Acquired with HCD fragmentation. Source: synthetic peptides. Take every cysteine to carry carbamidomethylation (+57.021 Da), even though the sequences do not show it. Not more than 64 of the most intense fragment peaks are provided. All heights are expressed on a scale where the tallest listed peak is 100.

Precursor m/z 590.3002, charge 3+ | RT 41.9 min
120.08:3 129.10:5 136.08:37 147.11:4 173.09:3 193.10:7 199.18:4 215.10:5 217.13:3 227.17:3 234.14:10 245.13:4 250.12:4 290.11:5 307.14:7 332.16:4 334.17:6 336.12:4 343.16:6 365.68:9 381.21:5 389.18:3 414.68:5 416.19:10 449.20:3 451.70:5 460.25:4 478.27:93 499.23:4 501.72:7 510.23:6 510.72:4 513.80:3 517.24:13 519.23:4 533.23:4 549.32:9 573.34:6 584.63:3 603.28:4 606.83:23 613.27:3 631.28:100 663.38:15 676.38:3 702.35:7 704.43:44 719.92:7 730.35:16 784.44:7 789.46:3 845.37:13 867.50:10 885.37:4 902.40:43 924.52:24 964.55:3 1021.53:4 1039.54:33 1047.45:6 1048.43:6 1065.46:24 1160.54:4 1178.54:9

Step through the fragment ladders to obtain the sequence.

The neutral mass of the precursor (m/z 590.3002, 3+) is 1767.879 Da.

Beginning at water plus a proton (19.018), read the y ions from the C-terminus:
y1 147.11: +128.09 = K
y2 234.14: +87.03 = S
y3 381.21: +147.07 = F
y4 478.27: +97.06 = P
y6 704.43: +226.16 = maybe L/I + L/I
y7 867.50: +163.07 = Y
y8 924.52: +57.02 = G
y9 1039.54: +115.02 = D
The whole peptide (MH+) lies 729.35 above the last y ion, matching a gap, left open

For the b series, read from the N-terminus and start from a proton (1.007):
b ion 416.19: +415.18 = a gap, left open
b ion 517.24: +101.05 = T
b ion 631.28: +114.04 = N
b ion 730.35: +99.07 = V
b ion 845.37: +115.02 = D
b ion 902.40: +57.03 = G
b ion 1065.46: +163.06 = Y
b ion 1178.54: +113.08 = L/I

b 1178.54 plus y 478.27 differs from the neutral mass plus two protons by 113.08 = L/I

Result: {415.18}TNVDGYLLPFSK, incomplete where a mass is shown. L stands for leucine or isoleucine, which have the same mass.

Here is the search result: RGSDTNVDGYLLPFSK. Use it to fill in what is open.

415.18 Da is RGSD, whose residues add up to 415.182.
The peptide's calculated mass is 1767.879 Da.

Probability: 0.99
Marked peaks:
y1 147.11
y2 234.14
y3 381.21
y4 478.27
y6 704.43
y7 867.50
y8 924.52
y9 1039.54
b4 416.19
b5 517.24
b6 631.28
b7 730.35
b7(2+) 365.68
b8 845.37
b9 902.40
b9(2+) 451.70
b10 1065.46
b10(2+) 533.23
b11 1178.54
y1-18 129.10
y4-18 460.25
y5-18 573.34
y9-18 1021.53
b5-18 499.23
b5-18(2+) 250.12
b6-18 613.27
b6-18(2+) 307.14
b8-17(2+) 414.68
b9-17 885.37
b10-18 1047.45
b10-17 1048.43
b11-18 1160.54
a6 603.28
a7 702.35
parent-17(3+) 584.63
int LL-28 199.18
int VD 215.10
int PF-28 217.13
int LL 227.17
int PF 245.13
int PFS 332.16
int DGY 336.12
int DGYL 449.20
Imm-F 120.08
Imm-Y 136.08